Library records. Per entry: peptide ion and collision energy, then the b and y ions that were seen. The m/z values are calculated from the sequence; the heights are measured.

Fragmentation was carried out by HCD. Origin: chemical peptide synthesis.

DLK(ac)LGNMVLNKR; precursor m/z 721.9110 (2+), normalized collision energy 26
175.119 | 9 = y1
399.224 | 62 = b3
522.803 | 7 = y9^2
530.341 | 9 = y4
607.856 | 73 = y10^2
664.398 | 26 = y11^2
760.450 | 5 = y6
814.413 | 4 = b7
874.493 | 19 = y7
931.514 | 100 = y8
1044.598 | 68 = y9

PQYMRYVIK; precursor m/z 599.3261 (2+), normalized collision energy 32
147.113 | 97 = y1
226.119 | 67 = b2
260.197 | 37 = y2
338.665 | 10 = b5^2
389.182 | 9 = b3
420.197 | 43 = b6^2
469.731 | 50 = b7^2
526.273 | 8 = b8^2
550.800 | 29 = y8^2
676.324 | 11 = b5
678.430 | 5 = y5
809.470 | 22 = y6
839.387 | 26 = b6
938.455 | 77 = b7
972.534 | 100 = y7
1051.539 | 38 = b8
1100.592 | 41 = y8

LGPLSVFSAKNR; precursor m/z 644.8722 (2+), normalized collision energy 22
175.119 | 6 = y1
268.166 | 12 = b3
289.162 | 12 = y2
381.250 | 10 = b4
417.257 | 6 = y3
454.751 | 4 = y8^2
468.282 | 10 = b5
488.294 | 6 = y4
559.819 | 100 = y10^2
567.350 | 12 = b6
575.326 | 21 = y5
588.330 | 41 = y11^2
714.419 | 4 = b7
722.394 | 52 = y6
821.463 | 26 = y7
908.495 | 33 = y8
1000.583 | 3 = b10

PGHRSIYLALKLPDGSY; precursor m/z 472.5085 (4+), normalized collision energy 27
155.081 | 2 = b2
182.081 | 100 = y1
269.113 | 12 = y2
324.682 | 8 = b6^2
406.214 | 37 = b7^2
450.607 | 6 = b12^3
462.756 | 49 = b8^2
482.958 | 2 = b13^3
498.275 | 71 = b9^2
521.300 | 10 = b14^3
532.631 | 1 = y14^3
538.214 | 3 = y5
540.307 | 11 = b15^3
554.817 | 35 = b10^2
569.318 | 9 = b16^3
618.864 | 4 = b11^2
648.358 | 6 = b6
675.406 | 7 = b12^2
779.393 | 2 = y7
781.446 | 1 = b14^2
809.957 | 8 = b15^2
811.421 | 8 = b7
924.505 | 5 = b8
995.542 | 8 = b9
1108.626 | 5 = b10

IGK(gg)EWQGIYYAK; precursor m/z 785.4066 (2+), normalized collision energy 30
147.113 | 32 = y1
171.113 | 4 = b2
218.150 | 46 = y2
381.213 | 50 = y3
413.251 | 64 = b3
542.293 | 29 = b4
544.277 | 67 = y4
657.361 | 9 = y5
700.354 | 48 = y10^2
714.382 | 82 = y6
728.373 | 37 = b5
728.865 | 46 = y11^2
842.441 | 39 = y7
856.431 | 19 = b6
913.453 | 10 = b7
1026.537 | 13 = b8
1028.520 | 100 = y8
1157.563 | 80 = y9
1189.600 | 10 = b9
1352.663 | 4 = b10
1456.722 | 11 = y11

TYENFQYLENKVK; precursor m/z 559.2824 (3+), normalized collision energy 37
147.113 | 65 = y1
246.181 | 30 = y2
265.118 | 95 = b2
374.276 | 25 = y3
394.161 | 20 = b3
488.319 | 55 = y4
508.204 | 30 = b4
584.822 | 10 = y9^2
617.362 | 90 = y5
655.272 | 20 = b5
706.364 | 5 = y11^2
730.446 | 90 = y6
893.509 | 100 = y7
1021.568 | 25 = y8
1168.636 | 15 = y9

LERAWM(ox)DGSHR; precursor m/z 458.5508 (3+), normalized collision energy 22
175.119 | 7 = y1
228.619 | 37 = y4^2
243.134 | 14 = b2
286.133 | 6 = y5^2
312.178 | 15 = y2
328.679 | 23 = b5^2
359.650 | 24 = y6^2
399.210 | 23 = y3
402.197 | 52 = b6^2
456.231 | 68 = y4
459.711 | 35 = b7^2
470.272 | 6 = b4
488.221 | 17 = b8^2
566.259 | 58 = y9^2
571.258 | 100 = y5
600.267 | 6 = b10^2
630.781 | 94 = y10^2
656.352 | 36 = b5
718.294 | 15 = y6
803.387 | 6 = b6
918.414 | 22 = b7

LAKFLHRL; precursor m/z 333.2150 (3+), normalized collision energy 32
132.102 | 3 = y1
185.128 | 2 = b2
213.135 | 5 = y3^2
269.677 | 2 = y4^2
288.203 | 13 = y2
343.211 | 4 = y5^2
407.258 | 9 = y6^2
425.262 | 59 = y3
442.777 | 3 = y7^2
460.292 | 2 = b4
538.346 | 50 = y4
685.414 | 100 = y5
813.509 | 2 = y6

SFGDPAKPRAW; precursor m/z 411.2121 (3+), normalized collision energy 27
205.097 | 17 = y1
235.108 | 7 = b2
292.129 | 2 = b3
329.195 | 4 = y5^2
413.240 | 100 = y7^2
470.754 | 8 = y8^2
499.264 | 91 = y9^2
514.270 | 2 = b10^2
529.288 | 43 = y4
572.799 | 34 = y10^2
657.383 | 11 = y5
728.420 | 10 = y6
825.473 | 9 = y7